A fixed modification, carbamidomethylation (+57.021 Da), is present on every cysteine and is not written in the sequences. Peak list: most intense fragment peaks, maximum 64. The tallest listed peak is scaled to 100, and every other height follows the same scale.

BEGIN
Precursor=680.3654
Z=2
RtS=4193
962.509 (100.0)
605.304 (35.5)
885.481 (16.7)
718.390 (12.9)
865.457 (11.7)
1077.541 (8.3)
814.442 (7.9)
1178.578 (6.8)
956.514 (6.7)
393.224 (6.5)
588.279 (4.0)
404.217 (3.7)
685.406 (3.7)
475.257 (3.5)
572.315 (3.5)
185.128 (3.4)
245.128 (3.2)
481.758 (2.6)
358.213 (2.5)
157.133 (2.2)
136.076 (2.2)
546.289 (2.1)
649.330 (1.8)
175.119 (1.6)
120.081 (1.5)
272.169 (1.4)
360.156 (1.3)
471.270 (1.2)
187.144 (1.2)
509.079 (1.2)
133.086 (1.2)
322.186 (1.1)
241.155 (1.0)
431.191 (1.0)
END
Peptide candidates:
#1 (+27.99)-VIYAAELTAQPR | 90%
Monoisotopic mass: 1358.7194 Da; Error: -2.3 ppm; From protein: Elongation factor Tu, chloroplastic (CHLRE_12g516200v5, A8JHX9); Protein positions: 715-726
Marked peaks: 136.076 -> Y immonium, 175.119 -> y1, 241.155 -> b2, 272.169 -> y2, 404.217 -> b3, 471.270 -> y4, 475.257 -> b4, 546.289 -> b5, 572.315 -> y5, 685.406 -> y6, 814.442 -> y7, 885.481 -> y8, 956.514 -> y9

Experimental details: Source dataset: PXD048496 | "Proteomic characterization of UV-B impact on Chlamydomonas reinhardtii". Organism(s): Chlamydomonas reinhardtii. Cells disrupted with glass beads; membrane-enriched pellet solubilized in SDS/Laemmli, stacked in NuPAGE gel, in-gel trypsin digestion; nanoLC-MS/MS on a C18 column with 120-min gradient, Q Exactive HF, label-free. Conditions of this sample: material: cells, membrane-enriched pellet; treatment: control (UV-B blocked); time: 16 h; medium: High Salt Medium. Protease for the digest: trypsin. Note that the instrument was Q Exactive HF.